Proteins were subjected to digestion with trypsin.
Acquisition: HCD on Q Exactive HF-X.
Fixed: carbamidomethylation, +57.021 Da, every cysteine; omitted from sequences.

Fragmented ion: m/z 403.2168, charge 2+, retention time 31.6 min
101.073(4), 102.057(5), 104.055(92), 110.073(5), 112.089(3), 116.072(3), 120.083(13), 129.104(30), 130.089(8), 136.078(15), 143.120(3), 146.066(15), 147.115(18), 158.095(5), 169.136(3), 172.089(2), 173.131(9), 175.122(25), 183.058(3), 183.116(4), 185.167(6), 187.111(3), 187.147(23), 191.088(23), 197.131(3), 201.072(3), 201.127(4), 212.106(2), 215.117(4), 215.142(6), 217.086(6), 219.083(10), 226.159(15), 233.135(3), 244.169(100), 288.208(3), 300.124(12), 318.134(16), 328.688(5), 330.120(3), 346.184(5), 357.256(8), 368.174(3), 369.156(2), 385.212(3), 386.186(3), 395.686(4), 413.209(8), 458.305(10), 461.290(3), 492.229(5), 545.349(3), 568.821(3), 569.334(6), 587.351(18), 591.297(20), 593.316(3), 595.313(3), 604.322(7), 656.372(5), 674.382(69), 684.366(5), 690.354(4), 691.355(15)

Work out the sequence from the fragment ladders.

Neutral precursor mass: 804.419 Da, from m/z 403.2168 at charge 2+.

y-ion ladder, read starting at the C-terminus, from H2O plus a proton (19.018):
y1 147.115: +128.097 = K
y2 244.169: +97.054 = P
y3 357.256: +113.087 = L/I
y4 458.305: +101.049 = T
y5 587.351: +129.046 = E
y6 674.382: +87.031 = S
The gap from the last y ion to the whole peptide (MH+) is 131.04, which corresponds to M

matched_peptide = MSETLPK; calculated_mass = 804.405 Da. Caveat: nothing in these steps tells L from I.

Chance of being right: 99%
Matched peaks: 102.057 -> imm(E) | 104.055 -> imm(M) | 129.104 -> y1-H2O | 130.089 -> y1-NH3 | 147.115 -> y1 | 187.147 -> int TL-CO | 191.088 -> a2 | 197.131 -> int TL-H2O | 201.072 -> b2-H2O | 215.142 -> int TL | 217.086 -> int SE | 219.083 -> b2 | 226.159 -> y2-H2O | 244.169 -> y2 | 300.124 -> int SET-H2O | 318.134 -> int SET | 328.688 -> y6-H2O²⁺ | 330.120 -> b3-H2O | 357.256 -> y3 | 458.305 -> y4 | 569.334 -> y5-H2O | 587.351 -> y5 | 656.372 -> y6-H2O | 674.382 -> y6